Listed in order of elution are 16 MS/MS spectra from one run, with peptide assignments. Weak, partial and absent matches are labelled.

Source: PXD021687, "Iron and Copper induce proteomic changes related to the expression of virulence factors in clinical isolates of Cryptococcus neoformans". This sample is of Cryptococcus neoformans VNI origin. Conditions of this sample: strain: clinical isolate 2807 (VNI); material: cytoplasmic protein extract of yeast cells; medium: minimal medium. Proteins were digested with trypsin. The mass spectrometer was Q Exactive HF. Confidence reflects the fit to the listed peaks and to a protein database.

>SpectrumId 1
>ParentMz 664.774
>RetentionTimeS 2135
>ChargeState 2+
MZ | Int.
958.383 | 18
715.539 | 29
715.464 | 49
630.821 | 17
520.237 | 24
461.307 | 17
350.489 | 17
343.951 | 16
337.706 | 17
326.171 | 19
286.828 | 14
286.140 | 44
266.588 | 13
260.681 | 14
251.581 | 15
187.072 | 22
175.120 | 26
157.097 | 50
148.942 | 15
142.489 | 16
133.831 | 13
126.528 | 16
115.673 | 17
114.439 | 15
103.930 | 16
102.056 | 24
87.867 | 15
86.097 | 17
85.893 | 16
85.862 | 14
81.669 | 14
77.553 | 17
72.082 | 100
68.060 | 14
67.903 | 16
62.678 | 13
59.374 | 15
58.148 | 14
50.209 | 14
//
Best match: VGEYNDMSEER (confidence 90%)
Modified residues: none; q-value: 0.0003
Matched peaks:
175.120,y1 +R
520.237,y4 +SEE
157.097,b2 +VG
286.140,b3 +E
72.082,imm. V
102.056,imm. E

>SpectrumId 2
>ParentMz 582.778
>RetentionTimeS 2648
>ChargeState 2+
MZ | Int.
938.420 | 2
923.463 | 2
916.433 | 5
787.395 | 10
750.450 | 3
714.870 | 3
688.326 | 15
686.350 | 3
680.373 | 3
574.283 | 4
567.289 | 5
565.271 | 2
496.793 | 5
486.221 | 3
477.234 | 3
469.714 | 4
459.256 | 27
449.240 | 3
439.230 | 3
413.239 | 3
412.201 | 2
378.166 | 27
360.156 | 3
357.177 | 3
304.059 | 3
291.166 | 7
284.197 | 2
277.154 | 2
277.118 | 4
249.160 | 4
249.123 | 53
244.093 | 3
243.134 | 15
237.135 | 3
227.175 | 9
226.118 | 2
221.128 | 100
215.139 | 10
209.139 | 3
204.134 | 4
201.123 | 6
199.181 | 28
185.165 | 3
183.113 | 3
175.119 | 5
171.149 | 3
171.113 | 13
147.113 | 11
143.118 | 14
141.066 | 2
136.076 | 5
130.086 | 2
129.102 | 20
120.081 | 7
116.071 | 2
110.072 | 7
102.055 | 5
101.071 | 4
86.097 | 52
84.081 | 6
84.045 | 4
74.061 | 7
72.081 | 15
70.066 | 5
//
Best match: TFEVNDPASGK (confidence 99%)
Modified residues: none; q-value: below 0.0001
Matched peaks:
147.113,y1 +K
204.134,y2 +G
291.166,y3 +S
459.256,y5 +PA
574.283,y6 +D
688.326,y7 +N
787.395,y8 +V
916.433,y9 +E
249.123,b2 +TF
378.166,b3 +E
477.234,b4 +V
129.102,y1-H2O
130.086,y1-NH3
360.156,b3-H2O
74.061,a1
221.128,a2
449.240,a4
277.118,int. FE
70.066,imm. P
72.081,imm. V
84.045,imm. E-H2O
84.081,imm. K-NH3
102.055,imm. E
120.081,imm. F

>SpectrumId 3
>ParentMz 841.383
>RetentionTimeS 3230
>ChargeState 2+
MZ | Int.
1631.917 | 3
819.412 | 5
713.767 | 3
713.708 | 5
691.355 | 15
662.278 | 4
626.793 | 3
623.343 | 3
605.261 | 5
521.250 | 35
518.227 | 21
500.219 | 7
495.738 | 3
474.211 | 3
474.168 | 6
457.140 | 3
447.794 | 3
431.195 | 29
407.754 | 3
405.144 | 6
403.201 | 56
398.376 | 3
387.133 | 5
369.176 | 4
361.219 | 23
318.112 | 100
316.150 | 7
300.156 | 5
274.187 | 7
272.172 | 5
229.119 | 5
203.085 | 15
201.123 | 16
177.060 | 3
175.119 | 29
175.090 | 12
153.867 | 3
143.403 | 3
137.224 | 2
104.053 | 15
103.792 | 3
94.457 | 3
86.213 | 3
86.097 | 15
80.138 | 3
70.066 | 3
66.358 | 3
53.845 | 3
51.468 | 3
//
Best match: MADISSGNSQGIC[Carbamidomethyl]SVR (confidence 99%)
Modified residues: carbamidomethylation on C13; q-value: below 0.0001
Matched peaks:
175.119,y1 +R
274.187,y2 +V
361.219,y3 +S
521.250,y4 +C[Carbamidomethyl]
691.355,y6 +GI
819.412,y7 +Q
203.085,b2 +MA
318.112,b3 +D
431.195,b4 +I
518.227,b5 +S
605.261,b6 +S
662.278,b7 +G
500.219,b5-H2O
175.090,a2
403.201,a4
201.123,int. IS
229.119,int. DI
300.156,int. ADI
316.150,int. DIS
86.097,imm. L/I
104.053,imm. M

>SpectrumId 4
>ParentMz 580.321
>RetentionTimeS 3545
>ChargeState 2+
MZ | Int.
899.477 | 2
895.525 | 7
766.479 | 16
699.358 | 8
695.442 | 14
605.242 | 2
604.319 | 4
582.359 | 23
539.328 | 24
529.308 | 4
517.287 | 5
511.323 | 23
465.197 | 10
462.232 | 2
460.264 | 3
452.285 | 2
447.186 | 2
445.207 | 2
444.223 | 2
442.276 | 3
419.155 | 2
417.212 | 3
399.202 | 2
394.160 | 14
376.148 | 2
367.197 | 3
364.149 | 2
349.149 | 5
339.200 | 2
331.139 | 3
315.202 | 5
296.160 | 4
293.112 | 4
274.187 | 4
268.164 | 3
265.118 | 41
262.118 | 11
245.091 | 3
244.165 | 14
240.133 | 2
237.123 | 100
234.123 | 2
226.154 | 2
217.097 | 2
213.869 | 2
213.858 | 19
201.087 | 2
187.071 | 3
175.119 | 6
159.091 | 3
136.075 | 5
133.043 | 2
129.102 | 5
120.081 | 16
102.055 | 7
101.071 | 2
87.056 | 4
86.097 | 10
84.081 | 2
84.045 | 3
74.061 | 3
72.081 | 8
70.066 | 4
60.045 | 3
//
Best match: TYEALAPVAPK (confidence 99%)
Modified residues: none; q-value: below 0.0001
Matched peaks:
244.165,y2 +PK
315.202,y3 +A
511.323,y5 +PV
582.359,y6 +A
695.442,y7 +L
766.479,y8 +A
895.525,y9 +E
265.118,b2 +TY
394.160,b3 +E
465.197,b4 +A
129.102,y1-H2O
226.154,y2-H2O
376.148,b3-H2O
447.186,b4-H2O
74.061,a1
237.123,a2
201.087,int. EA
268.164,int. APV
293.112,int. YE
339.200,int. APVA
364.149,int. YEA
70.066,imm. P
72.081,imm. V
84.045,imm. E-H2O
84.081,imm. K-NH3
86.097,imm. L/I
102.055,imm. E
136.075,imm. Y
Further peaks fit a co-eluting peptide: FNSLC[Carbamidomethyl]PGPIR [z=2] - y1 175.119, b2 262.118, b3 349.149, y4 442.276, b4 462.232, y5 539.328, y6 699.358, y8 899.477

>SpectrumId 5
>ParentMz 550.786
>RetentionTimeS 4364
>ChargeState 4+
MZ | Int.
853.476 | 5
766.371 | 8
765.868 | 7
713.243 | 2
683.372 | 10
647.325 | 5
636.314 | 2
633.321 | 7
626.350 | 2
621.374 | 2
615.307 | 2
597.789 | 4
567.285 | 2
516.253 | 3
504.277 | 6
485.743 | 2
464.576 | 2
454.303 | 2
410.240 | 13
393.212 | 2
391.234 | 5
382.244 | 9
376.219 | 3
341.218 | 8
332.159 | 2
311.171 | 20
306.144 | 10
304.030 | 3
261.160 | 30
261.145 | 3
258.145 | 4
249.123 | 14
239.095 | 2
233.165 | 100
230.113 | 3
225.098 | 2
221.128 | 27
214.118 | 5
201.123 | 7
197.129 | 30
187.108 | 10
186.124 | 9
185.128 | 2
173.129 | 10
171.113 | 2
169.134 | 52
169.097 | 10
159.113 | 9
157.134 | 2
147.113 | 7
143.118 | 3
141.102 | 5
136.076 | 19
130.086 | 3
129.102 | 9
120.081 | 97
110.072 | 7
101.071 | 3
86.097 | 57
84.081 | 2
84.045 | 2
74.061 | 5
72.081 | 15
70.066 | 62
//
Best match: FLPVNVPYHSHYLEGATQK (confidence 90%)
Modified residues: none; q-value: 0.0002
Matched peaks:
147.113,y1 +K
74.061,y1²⁺
376.219,y3 +TQ
504.277,y5 +GA
633.321,y6 +E
567.285,y10²⁺
765.868,y13²⁺ +PYH
647.325,y17³⁺
485.743,y17⁴⁺
261.160,b2 +FL
129.102,y1-H2O
130.086,y1-NH3
258.145,y2-NH3
615.307,y6-H2O
233.165,a2
169.134,int. PV-CO
186.124,int. VN-CO
197.129,int. PV
214.118,int. VN
225.098,int. HS
230.113,int. TQ
311.171,int. PVN
410.240,int. PVNV
70.066,imm. P
72.081,imm. V
84.045,imm. E-H2O
84.081,imm. K-NH3
86.097,imm. L/I
101.071,imm. Q
110.072,imm. H
120.081,imm. F
136.076,imm. Y
766.371,y13²⁺ M+1
Further peaks fit a co-eluting peptide: TFGIGGDLPPK [z=2] - b2 249.123, b3 306.144, y3 341.218, y4 454.303, y6 626.350, y7 683.372, y9 853.476

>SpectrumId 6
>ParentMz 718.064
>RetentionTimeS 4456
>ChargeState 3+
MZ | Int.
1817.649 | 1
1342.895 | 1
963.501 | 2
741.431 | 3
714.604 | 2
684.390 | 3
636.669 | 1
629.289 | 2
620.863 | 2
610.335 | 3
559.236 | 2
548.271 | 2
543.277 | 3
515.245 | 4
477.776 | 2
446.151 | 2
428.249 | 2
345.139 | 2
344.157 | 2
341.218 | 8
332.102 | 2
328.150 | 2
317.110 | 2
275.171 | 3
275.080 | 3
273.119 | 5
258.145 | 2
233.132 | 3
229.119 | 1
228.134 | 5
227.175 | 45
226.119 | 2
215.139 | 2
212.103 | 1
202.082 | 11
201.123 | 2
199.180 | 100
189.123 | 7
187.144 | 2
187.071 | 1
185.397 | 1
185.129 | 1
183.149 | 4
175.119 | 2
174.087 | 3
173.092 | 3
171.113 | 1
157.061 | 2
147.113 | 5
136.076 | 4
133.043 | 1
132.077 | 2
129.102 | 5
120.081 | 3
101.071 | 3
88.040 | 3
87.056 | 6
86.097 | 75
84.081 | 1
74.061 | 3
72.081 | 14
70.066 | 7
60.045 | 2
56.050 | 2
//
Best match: LINSDEIQSVVRPAGQAVQK (confidence 90%)
Modified residues: none; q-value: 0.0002
Matched peaks:
147.113,y1 +K
74.061,y1²⁺
275.171,y2 +Q
477.776,y9²⁺
684.390,y13²⁺
963.501,y18²⁺
227.175,b2 +LI
341.218,b3 +N
428.249,b4 +S
543.277,b5 +D
129.102,y1-H2O
258.145,y2-NH3
199.180,a2
171.113,int. AV
174.087,int. NS-CO
202.082,int. NS
226.119,int. PAG
228.134,int. IN
317.110,int. NSD
446.151,int. NSDE
60.045,imm. S
70.066,imm. P
72.081,imm. V
84.081,imm. K-NH3
86.097,imm. L/I
87.056,imm. N
88.040,imm. D
101.071,imm. Q

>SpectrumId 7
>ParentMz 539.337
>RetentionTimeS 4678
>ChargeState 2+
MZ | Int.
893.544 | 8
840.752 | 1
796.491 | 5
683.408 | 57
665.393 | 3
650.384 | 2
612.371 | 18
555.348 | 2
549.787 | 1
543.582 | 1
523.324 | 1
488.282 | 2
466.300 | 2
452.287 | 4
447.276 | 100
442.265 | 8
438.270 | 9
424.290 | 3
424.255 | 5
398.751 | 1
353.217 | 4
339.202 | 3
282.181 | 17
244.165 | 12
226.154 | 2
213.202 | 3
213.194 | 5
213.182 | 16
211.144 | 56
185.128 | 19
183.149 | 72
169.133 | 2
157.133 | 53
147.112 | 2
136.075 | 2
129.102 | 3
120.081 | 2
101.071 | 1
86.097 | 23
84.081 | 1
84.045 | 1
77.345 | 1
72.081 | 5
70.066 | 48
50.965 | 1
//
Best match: AIPIAGLPTPK (confidence 99%)
Modified residues: none; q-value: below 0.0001
Matched peaks:
147.112,y1 +K
244.165,y2 +P
442.265,y4 +PT
555.348,y5 +L
612.371,y6 +G
683.408,y7 +A
796.491,y8 +I
398.751,y8²⁺
893.544,y9 +P
447.276,y9²⁺
185.128,b2 +AI
282.181,b3 +P
466.300,b5 +IA
523.324,b6 +G
129.102,y1-H2O
226.154,y2-H2O
424.255,y4-H2O
665.393,y7-H2O
438.270,y9-H2O²⁺
157.133,a2
183.149,int. IP-CO
211.144,int. IP
339.202,int. PIAG
452.287,int. PIAGL
70.066,imm. P
84.081,imm. K-NH3
86.097,imm. L/I

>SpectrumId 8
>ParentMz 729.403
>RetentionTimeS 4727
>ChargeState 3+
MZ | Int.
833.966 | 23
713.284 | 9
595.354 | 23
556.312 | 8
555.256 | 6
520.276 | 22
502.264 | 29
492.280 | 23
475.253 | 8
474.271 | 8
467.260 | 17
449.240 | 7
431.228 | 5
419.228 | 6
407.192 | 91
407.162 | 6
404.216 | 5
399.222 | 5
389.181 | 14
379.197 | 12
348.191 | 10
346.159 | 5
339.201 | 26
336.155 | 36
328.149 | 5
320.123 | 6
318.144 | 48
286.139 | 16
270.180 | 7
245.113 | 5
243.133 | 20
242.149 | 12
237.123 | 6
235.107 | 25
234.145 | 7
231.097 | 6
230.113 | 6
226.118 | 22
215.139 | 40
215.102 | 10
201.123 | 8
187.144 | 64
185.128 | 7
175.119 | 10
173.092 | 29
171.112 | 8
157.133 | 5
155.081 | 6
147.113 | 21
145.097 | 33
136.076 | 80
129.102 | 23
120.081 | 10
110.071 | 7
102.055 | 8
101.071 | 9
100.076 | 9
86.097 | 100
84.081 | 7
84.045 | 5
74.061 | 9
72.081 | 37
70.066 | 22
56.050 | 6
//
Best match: ATYALPQIQKPAPNFAGTAVK (confidence 90%)
Modified residues: none; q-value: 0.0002
Matched peaks:
147.113,y1 +K
74.061,y1²⁺
404.216,y8²⁺
833.966,y16²⁺
173.092,b2 +AT
336.155,b3 +Y
407.192,b4 +A
520.276,b5 +L
129.102,y1-H2O
201.123,y4-NH3²⁺
155.081,b2-H2O
318.144,b3-H2O
389.181,b4-H2O
502.264,b5-H2O
145.097,a2
379.197,a4
492.280,a5
157.133,int. AL-CO
171.112,int. AV
185.128,int. AL
226.118,int. PQ
230.113,int. AGT
235.107,int. YA
242.149,int. QI
339.201,int. LPQ
348.191,int. YAL
449.240,int. TYAL
467.260,int. PQIQ
595.354,int. PQIQK
70.066,imm. P
72.081,imm. V
84.045,imm. Q-NH3
84.081,imm. K-NH3
86.097,imm. L/I
101.071,imm. Q
120.081,imm. F
136.076,imm. Y

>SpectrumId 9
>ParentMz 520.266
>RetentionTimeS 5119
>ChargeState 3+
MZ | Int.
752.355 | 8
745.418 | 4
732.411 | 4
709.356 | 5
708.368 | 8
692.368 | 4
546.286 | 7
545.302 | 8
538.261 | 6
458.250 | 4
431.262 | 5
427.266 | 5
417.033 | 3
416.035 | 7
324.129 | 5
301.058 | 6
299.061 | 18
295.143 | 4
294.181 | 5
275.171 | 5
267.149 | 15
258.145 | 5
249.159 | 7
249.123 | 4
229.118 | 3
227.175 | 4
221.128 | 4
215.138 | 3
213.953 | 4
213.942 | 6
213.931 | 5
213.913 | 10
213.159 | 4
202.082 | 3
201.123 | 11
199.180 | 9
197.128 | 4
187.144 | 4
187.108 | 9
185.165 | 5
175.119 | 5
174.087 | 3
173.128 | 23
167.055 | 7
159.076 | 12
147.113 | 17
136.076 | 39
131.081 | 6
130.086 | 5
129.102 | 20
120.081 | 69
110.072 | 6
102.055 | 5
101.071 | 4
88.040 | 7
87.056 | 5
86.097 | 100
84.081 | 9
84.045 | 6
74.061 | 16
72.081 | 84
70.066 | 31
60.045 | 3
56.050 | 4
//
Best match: GHELTVDVYNGVQK (confidence 99%)
Modified residues: none; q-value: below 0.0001
Matched peaks:
147.113,y1 +K
74.061,y1²⁺
275.171,y2 +Q
431.262,y4 +GV
545.302,y5 +N
708.368,y6 +Y
324.129,b3 +GHE
538.261,b5 +LT
752.355,b7 +VD
129.102,y1-H2O
130.086,y1-NH3
258.145,y2-NH3
173.128,int. TV-CO
187.144,int. LT-CO
197.128,int. LT-H2O
201.123,int. TV
215.138,int. LT
72.081,imm. V
84.045,imm. E-H2O
84.081,imm. K-NH3
86.097,imm. L/I
87.056,imm. N
88.040,imm. D
101.071,imm. Q
102.055,imm. E
110.072,imm. H
136.076,imm. Y

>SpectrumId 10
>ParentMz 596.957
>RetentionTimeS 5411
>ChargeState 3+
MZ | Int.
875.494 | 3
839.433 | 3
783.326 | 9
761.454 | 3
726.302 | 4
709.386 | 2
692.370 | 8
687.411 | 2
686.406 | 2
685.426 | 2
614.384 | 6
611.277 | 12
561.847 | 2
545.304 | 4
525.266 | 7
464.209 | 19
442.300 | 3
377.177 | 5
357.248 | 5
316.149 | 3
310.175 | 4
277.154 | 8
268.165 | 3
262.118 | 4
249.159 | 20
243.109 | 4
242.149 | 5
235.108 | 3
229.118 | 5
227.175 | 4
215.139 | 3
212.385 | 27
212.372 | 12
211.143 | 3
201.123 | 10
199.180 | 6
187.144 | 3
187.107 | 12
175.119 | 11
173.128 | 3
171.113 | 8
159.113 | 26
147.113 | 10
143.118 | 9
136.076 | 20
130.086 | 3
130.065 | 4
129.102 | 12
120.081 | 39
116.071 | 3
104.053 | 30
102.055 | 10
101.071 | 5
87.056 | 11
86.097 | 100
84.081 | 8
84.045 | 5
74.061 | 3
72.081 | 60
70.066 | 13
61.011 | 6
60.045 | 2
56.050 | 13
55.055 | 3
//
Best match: KSIITAFNMGDFSSDR (confidence 99%)
Modified residues: none; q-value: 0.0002
Matched peaks:
175.119,y1 +R
377.177,y3 +SD
464.209,y4 +S
611.277,y5 +F
726.302,y6 +D
783.326,y7 +G
442.300,b4
614.384,b6 +TA
761.454,b7 +F
875.494,b8 +N
60.045,imm. S
74.061,imm. T
84.081,imm. K-NH3
86.097,imm. L/I
87.056,imm. N
104.053,imm. M
120.081,imm. F

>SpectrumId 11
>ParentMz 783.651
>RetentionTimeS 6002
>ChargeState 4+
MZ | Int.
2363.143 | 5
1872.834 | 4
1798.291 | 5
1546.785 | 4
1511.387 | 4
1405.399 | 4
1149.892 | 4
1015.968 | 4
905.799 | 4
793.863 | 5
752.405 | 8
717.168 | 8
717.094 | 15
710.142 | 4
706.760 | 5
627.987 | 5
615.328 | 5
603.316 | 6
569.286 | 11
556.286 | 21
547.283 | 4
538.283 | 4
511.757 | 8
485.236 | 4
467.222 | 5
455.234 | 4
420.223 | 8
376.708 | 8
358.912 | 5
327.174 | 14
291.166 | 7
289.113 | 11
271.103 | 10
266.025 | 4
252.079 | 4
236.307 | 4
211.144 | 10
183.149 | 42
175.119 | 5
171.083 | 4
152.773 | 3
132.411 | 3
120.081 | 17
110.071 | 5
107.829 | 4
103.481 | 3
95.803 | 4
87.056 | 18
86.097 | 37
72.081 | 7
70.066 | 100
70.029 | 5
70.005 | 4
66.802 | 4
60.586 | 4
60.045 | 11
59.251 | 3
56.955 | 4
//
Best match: HFASLPVSSNPIPLGGQSHTPAEFIGSEVR (confidence 90%)
Modified residues: none; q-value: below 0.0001
Matched peaks:
175.119,y1 +R
547.283,y5
603.316,y11²⁺
627.987,y18³⁺
556.286,b5
327.174,b6²⁺ +P
752.405,b7 +V
376.708,b7²⁺
420.223,b8²⁺ +S
569.286,b11²⁺ +SNP
2363.143,y23-NH3
511.757,b10-H2O²⁺
183.149,int. LP-CO
211.144,int. LP
271.103,int. SSN-H2O
289.113,int. SSN
485.236,int. PVSSN
60.045,imm. S
70.066,imm. P
72.081,imm. V
86.097,imm. L/I
87.056,imm. N
110.071,imm. H
120.081,imm. F

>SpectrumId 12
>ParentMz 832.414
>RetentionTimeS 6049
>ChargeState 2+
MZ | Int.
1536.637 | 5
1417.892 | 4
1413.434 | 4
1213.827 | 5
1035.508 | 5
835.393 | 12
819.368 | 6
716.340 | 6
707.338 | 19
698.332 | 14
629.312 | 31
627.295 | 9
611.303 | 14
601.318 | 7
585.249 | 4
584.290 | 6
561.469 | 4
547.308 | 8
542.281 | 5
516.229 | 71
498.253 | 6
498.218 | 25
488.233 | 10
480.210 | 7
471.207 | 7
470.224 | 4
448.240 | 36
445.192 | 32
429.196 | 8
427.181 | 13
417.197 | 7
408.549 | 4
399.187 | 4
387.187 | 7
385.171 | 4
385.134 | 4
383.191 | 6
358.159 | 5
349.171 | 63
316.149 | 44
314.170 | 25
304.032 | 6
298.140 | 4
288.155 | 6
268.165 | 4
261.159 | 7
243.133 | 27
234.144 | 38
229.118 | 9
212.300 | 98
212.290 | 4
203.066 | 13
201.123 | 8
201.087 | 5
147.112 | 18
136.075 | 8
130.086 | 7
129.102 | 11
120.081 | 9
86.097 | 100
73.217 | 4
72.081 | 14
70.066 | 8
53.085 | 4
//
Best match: SDLEALSIQC[Carbamidomethyl]VVDSK (confidence 99%)
Modified residues: carbamidomethylation on C10; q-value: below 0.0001
Matched peaks:
147.112,y1 +K
234.144,y2 +S
349.171,y3 +D
448.240,y4 +V
547.308,y5 +V
707.338,y6 +C[Carbamidomethyl]
835.393,y7 +Q
1035.508,y9 +SI
203.066,b2 +SD
316.149,b3 +L
445.192,b4 +E
516.229,b5 +A
629.312,b6 +L
716.340,b7 +S
129.102,y1-H2O
130.086,y1-NH3
601.318,y11-H2O²⁺
298.140,b3-H2O
427.181,b4-H2O
498.218,b5-H2O
611.303,b6-H2O
698.332,b7-H2O
288.155,a3
417.197,a4
488.233,a5
201.087,int. EA
201.123,int. LS
229.118,int. DL
243.133,int. LE
314.170,int. LEA
358.159,int. DLE
429.196,int. DLEA
72.081,imm. V
86.097,imm. L/I

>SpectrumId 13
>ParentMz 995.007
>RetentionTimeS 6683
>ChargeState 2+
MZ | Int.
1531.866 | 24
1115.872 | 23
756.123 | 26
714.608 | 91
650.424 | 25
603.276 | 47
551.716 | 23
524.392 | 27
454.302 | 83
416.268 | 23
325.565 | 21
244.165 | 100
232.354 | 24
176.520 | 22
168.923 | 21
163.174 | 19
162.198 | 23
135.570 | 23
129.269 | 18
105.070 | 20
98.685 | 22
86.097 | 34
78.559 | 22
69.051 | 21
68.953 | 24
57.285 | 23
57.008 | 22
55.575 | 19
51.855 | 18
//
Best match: YGGPEVTQIC[Carbamidomethyl]SFPVPLPK (confidence 60%); else none of these (confidence 40%)
Matched peaks:
244.165,y2 +PK
454.302,y4 +PL
650.424,y6 +PV
603.276,b6
86.097,imm. L/I

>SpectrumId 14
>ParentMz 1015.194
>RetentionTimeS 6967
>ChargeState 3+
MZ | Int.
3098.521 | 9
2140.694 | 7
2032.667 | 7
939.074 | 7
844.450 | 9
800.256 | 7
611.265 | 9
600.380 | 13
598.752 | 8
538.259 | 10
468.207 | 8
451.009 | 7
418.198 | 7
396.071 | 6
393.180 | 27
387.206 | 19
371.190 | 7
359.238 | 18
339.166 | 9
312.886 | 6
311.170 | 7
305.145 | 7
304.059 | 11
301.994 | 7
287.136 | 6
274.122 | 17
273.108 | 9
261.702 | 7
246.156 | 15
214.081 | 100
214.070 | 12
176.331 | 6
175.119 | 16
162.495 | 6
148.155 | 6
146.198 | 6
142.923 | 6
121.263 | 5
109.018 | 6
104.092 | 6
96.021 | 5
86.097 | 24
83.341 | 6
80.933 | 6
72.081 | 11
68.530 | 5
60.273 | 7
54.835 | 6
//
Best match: IC[Carbamidomethyl]LIGDAAHAIPPSAGQGASQAIEDAGLLAR (confidence 60%); else none of these (confidence 40%)
Matched peaks:
175.119,y1 +R
246.156,y2 +A
359.238,y3 +L
600.380,y6 +AGL
844.450,y8 +ED
274.122,b2 +IC[Carbamidomethyl]
387.206,b3 +L
287.136,int. ASQ
538.259,int. PPSAGQ
86.097,imm. L/I

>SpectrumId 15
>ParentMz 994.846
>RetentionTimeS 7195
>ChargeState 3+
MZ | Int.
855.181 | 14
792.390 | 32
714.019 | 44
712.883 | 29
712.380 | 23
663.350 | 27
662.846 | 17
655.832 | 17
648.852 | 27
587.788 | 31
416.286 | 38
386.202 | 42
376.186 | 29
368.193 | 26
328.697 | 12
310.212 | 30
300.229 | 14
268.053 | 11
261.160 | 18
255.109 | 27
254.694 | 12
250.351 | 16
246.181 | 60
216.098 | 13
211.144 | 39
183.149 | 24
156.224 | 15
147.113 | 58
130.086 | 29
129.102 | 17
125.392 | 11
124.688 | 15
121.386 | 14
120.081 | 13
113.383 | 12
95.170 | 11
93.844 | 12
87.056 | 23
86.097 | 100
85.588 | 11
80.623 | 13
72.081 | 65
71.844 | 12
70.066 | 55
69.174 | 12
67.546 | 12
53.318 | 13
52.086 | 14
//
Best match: LFDLGRPDAEPLVLGTNPDGLSC[Carbamidomethyl]EGIVK (confidence 90%)
Modified residues: carbamidomethylation on C23; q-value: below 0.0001
Matched peaks:
147.113,y1 +K
246.181,y2 +V
416.286,y4 +GI
792.390,y7 +SC[Carbamidomethyl]E
587.788,y11²⁺
261.160,b2 +LF
376.186,b3 +D
662.846,b12²⁺
712.380,b13²⁺ +V
129.102,y1-H2O
130.086,y1-NH3
183.149,int. PL-CO
211.144,int. PL
216.098,int. TN
310.212,int. PLV
386.202,int. LGTN
70.066,imm. P
72.081,imm. V
86.097,imm. L/I
87.056,imm. N
120.081,imm. F
663.350,b12²⁺ M+1
712.883,b13²⁺ M+1

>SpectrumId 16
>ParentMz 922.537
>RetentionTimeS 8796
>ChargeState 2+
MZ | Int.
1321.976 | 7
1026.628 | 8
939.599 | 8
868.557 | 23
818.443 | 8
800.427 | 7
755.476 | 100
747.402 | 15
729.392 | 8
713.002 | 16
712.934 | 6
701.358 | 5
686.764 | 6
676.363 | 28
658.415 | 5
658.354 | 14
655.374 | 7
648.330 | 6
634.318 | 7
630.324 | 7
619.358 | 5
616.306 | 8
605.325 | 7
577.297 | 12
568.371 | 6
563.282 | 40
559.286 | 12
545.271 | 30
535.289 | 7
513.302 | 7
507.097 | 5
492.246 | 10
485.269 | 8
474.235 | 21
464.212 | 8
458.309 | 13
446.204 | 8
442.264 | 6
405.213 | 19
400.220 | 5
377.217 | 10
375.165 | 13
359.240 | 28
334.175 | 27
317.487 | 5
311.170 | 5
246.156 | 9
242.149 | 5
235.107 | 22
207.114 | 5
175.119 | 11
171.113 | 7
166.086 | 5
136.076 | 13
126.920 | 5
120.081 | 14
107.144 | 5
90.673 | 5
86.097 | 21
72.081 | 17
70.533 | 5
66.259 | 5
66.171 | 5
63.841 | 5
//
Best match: YAVASALAASALPSLVLAR (confidence 99%)
Modified residues: none; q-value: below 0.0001
Matched peaks:
175.119,y1 +R
246.156,y2 +A
359.240,y3 +L
458.309,y4 +V
755.476,y7 +PSL
868.557,y8 +L
939.599,y9 +A
1026.628,y10 +S
235.107,b2 +YA
334.175,b3 +V
405.213,b4 +A
492.246,b5 +S
563.282,b6 +A
676.363,b7 +L
747.402,b8 +A
818.443,b9 +A
474.235,b5-H2O
545.271,b6-H2O
658.354,b7-H2O
729.392,b8-H2O
800.427,b9-H2O
207.114,a2
377.217,a4
535.289,a6
171.113,int. AV
242.149,int. AVA
72.081,imm. V
86.097,imm. L/I
136.076,imm. Y